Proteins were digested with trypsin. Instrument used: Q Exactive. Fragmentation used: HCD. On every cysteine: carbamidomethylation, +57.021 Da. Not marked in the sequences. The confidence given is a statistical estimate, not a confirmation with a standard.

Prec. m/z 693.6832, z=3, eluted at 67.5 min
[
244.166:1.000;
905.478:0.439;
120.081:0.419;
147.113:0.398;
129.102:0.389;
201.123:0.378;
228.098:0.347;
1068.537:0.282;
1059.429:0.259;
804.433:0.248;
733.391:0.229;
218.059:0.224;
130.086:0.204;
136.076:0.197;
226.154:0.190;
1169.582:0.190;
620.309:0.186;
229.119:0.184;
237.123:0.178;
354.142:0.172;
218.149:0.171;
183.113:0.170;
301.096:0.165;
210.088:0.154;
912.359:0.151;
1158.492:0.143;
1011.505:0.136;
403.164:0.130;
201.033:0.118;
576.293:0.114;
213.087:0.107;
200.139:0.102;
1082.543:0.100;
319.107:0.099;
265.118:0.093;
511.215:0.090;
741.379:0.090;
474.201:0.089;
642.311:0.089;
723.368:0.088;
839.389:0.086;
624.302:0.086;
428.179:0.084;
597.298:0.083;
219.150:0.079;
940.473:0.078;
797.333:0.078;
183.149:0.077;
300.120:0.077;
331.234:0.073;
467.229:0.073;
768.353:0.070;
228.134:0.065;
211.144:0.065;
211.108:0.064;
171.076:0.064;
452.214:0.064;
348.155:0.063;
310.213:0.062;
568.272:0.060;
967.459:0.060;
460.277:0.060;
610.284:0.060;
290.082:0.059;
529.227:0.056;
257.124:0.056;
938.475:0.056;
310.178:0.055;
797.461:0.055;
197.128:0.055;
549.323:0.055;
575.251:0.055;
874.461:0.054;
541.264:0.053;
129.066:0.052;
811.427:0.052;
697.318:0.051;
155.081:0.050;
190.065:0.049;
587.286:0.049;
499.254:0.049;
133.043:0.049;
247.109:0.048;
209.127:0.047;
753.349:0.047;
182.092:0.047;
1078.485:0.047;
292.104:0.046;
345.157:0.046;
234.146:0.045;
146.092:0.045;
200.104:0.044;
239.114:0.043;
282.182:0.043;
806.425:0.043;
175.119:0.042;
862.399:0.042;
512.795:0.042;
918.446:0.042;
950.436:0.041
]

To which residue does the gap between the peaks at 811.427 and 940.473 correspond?
The residue mass of glutamate (E) is 129.043, which matches the gap of 129.046.

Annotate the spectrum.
{"y1": 147.11, "y2": 244.17, "y5": 597.30, "y7": 811.43, "y8": 940.47, "y9": 1011.51, "y10": 1082.54, "b2": 211.14, "b6": 541.26, "b7": 642.31, "b8": 741.38, "b11": 1068.54, "b18(2+)": 918.45, "y1-H2O": 129.10, "y1-NH3": 130.09, "y2-H2O": 226.15, "b5-H2O": 452.21, "b7-H2O": 624.30, "b8-H2O": 723.37, "a2": 183.15, "internal PDS": 300.12, "internal HTD": 354.14, "internal PDSGA": 428.18, "internal PDSGAT": 529.23}

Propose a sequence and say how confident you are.
LPDSGATVQQAAETIHTDPK, probability 0.99

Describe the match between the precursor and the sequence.
The calculated m/z equals 693.6833; accordingly, the error equals -0.1 ppm.